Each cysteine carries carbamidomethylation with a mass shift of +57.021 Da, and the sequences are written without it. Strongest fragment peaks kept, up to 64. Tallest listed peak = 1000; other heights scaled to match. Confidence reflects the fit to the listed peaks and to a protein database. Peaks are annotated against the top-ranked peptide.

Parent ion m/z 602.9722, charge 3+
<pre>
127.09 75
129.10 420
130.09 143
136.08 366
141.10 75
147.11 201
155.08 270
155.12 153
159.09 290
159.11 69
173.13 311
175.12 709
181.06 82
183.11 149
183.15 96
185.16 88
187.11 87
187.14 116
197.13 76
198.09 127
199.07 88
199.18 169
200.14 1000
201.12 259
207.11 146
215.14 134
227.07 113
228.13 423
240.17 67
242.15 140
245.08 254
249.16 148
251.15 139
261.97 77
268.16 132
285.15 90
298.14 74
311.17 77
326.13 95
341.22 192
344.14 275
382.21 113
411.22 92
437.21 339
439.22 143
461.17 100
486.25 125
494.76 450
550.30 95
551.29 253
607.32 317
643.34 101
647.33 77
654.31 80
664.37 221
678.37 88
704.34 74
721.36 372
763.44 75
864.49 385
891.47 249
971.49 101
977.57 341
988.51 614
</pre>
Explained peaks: y1 (175.12), y3 (437.21), y4 (550.30), y5 (607.32), y6 (721.36), y8 (891.47), y9 (988.51), y9²⁺ (494.76), b2 (245.08), b3 (344.14), y6-NH3 (704.34), y9-NH3 (971.49), b2-H2O (227.07), b3-H2O (326.13), b4-H2O (439.22), b6-H2O (654.31), PGL internal (268.16), GLN internal (285.15), VLQ internal (341.22), PGLN internal (382.21)
ID: EDVLQSFPGLNGLFDR
Estimated probability: 99%
Not ruled out: n/a
Mods: none | Mass error: -0.0 ppm | Matched intensity: 38% | Protein match: Uncharacterized protein (TRIADDRAFT_63110, B3RW74) | Protein positions: 171-186 | Stretches of unproven order: E1-D2, L4-F7, G9-L10, F14-D15

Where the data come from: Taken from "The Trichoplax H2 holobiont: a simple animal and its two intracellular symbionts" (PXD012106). Taxonomy: Trichoplax sp. H2. Sample details: material: whole animals. For digestion, trypsin was used. Acquisition: HCD on Q Exactive.